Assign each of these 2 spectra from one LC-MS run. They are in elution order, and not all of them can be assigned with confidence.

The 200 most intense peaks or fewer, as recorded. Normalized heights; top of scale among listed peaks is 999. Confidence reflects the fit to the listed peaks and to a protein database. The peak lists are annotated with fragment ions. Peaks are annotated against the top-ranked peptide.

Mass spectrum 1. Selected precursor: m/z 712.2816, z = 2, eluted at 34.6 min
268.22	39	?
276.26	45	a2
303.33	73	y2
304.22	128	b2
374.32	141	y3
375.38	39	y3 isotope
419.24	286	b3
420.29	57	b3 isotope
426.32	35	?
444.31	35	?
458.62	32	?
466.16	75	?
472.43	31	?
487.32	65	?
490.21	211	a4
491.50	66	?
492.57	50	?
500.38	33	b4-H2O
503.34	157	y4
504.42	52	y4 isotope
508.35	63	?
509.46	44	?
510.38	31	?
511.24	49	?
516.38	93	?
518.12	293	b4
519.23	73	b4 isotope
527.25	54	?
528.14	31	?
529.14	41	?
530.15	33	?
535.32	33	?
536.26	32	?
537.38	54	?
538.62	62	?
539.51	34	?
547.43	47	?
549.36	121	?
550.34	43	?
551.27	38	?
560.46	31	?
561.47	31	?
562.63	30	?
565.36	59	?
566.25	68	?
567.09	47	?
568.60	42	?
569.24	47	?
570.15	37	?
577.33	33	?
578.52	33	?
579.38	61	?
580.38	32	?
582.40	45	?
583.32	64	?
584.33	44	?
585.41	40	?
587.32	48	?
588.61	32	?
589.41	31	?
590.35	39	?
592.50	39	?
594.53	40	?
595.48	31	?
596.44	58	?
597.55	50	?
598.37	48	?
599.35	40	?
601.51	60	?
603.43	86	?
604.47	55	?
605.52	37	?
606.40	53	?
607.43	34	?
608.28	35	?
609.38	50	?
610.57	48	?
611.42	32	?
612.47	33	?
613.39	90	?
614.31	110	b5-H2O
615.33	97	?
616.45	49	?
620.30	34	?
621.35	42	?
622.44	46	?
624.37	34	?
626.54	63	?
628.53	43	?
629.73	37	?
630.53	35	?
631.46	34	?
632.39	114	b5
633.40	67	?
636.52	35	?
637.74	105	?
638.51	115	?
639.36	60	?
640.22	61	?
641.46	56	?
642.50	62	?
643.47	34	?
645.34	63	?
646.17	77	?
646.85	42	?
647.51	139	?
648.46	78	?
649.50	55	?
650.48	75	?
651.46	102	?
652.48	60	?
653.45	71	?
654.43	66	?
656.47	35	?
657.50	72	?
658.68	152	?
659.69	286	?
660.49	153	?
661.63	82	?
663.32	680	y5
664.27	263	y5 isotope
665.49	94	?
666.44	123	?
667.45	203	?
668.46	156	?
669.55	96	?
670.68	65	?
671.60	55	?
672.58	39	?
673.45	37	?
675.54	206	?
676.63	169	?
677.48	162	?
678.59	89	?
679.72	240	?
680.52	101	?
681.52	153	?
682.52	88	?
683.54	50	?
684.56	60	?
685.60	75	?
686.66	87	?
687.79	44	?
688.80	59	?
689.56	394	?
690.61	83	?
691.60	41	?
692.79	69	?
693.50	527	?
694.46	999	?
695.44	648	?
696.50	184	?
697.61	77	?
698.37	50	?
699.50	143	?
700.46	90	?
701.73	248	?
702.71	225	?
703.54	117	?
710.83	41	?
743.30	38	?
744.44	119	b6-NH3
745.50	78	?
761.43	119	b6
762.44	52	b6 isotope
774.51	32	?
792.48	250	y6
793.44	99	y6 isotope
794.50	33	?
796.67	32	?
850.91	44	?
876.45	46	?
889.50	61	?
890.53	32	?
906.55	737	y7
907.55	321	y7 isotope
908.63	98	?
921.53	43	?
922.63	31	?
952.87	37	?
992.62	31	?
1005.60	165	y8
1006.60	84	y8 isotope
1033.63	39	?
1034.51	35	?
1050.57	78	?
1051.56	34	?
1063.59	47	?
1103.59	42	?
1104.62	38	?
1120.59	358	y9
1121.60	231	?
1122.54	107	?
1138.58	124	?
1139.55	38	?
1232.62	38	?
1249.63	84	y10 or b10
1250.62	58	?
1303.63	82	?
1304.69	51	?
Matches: {"C[Propionamide]EDVNEC[Carbamidomethyl]EAQR": "70%"}

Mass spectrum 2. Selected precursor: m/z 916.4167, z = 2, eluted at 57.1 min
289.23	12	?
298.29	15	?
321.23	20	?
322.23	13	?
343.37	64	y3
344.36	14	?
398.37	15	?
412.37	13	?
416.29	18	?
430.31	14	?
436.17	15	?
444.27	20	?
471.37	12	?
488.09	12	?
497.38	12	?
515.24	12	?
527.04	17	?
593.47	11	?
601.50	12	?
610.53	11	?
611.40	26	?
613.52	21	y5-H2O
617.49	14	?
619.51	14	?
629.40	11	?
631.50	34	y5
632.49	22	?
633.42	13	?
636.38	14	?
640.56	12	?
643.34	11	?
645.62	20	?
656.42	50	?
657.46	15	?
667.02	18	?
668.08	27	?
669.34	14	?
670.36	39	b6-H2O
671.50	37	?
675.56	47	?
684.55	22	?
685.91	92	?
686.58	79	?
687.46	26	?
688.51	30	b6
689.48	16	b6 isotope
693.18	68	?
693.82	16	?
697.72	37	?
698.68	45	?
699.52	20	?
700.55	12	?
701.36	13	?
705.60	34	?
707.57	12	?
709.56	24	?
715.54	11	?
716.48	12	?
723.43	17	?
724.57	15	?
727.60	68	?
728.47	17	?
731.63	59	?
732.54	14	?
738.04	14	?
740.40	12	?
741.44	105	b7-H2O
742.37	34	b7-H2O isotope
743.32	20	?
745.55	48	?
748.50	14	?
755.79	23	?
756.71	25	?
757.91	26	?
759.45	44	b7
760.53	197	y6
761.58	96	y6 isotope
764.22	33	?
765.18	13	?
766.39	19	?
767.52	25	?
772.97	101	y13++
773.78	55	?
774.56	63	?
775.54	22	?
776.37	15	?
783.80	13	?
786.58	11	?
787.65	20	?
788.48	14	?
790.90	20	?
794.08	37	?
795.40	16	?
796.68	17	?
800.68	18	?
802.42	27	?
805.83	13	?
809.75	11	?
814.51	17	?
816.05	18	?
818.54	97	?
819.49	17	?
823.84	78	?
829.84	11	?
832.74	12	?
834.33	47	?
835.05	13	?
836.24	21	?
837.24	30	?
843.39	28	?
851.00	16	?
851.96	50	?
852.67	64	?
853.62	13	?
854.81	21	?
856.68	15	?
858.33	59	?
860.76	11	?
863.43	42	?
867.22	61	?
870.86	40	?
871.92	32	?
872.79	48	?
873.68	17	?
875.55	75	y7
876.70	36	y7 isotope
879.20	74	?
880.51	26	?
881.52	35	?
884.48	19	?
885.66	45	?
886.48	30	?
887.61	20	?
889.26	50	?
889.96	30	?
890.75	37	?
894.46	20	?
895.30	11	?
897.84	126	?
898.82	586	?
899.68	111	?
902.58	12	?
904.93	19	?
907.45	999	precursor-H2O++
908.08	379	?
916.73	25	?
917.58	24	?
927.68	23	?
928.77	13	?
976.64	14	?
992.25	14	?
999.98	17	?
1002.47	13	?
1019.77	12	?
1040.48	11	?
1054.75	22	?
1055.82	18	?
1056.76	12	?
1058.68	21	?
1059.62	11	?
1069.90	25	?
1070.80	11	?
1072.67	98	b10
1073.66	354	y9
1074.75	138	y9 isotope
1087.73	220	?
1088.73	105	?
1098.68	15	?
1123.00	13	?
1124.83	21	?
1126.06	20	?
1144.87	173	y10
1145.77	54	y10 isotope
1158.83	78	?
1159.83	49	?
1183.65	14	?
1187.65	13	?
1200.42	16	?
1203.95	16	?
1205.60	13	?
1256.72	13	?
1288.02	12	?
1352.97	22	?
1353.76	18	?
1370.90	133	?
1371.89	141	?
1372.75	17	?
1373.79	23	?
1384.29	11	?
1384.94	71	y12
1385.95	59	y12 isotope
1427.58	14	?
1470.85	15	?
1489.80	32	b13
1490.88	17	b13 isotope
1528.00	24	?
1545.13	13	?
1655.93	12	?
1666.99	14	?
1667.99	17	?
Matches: {"EGTC[Carbamidomethyl]PE[Methyl]APTDEC[Carbamidomethyl]KPVK": "70%", "E[Methyl]GTC[Carbamidomethyl]PEAPTDEC[Carbamidomethyl]KPVK": "10%"}

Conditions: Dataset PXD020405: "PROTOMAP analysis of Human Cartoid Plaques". The sample was prepared from Homo sapiens. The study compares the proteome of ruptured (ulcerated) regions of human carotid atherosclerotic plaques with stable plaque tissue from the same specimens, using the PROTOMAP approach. Experimental condition: material: carotid atherosclerotic plaque tissue; clinical group: carotid atherosclerosis; method: SDS-PAGE in-gel tryptic digest, label-free LC-MS/MS; fraction: gel band 7. Cleavage enzyme: trypsin. The peptide ions were fragmented by CID. MS2 resolution: low (0.5 m/z tolerance).